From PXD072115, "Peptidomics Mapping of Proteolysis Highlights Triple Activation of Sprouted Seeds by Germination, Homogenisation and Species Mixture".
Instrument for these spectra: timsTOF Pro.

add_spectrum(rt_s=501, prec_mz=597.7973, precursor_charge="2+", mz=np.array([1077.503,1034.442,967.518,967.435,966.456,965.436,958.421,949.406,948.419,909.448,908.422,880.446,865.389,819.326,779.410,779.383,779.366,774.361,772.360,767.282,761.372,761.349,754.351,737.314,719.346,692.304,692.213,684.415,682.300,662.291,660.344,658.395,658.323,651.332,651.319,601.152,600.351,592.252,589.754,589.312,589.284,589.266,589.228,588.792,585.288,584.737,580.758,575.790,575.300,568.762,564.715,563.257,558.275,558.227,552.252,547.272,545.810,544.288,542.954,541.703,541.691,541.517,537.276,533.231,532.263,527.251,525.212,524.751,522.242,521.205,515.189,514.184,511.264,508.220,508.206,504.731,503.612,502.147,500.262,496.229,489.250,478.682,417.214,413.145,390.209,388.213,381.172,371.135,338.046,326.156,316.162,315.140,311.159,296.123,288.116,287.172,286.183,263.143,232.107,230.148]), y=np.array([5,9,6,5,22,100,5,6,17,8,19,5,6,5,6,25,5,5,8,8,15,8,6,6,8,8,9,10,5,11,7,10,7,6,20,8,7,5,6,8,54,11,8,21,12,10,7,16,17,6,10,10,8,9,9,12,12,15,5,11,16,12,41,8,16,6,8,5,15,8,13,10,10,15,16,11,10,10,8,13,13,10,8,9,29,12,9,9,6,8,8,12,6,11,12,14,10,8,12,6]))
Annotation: 390.209 y(4), 537.276 y(5) +F, 651.319 y(6) +N, 779.383 y(7) +Q, 908.422 y(8) +E, 965.436 y(9) +G, 547.272 y(10) 2+ +K, 230.148 b(2) +TK, 287.172 b(3) +G, 658.323 b(6) +EQN, 316.162 y(3)-NH3, 761.372 y(7)-H2O, 948.419 y(9)-NH3, 527.251 b(5)-NH3, 588.792 prec-H2O 2+, 589.284 prec-NH3 2+
Ranked matches: {"TKGEQNFGTGR": 0.99}
Theoretical neutral mass: 1193.5789 Da
Share of listed intensity explained: 34%
Bond coverage: 7 of 10
Protein match: Seed biotin-containing protein SBP65 (LOC101504303, A0A1S2XET4)
Protein positions: 166-176
Organism: Cicer arietinum
Peptide ends: one end was not made by the enzyme
Stretches of unproven order: G8-R11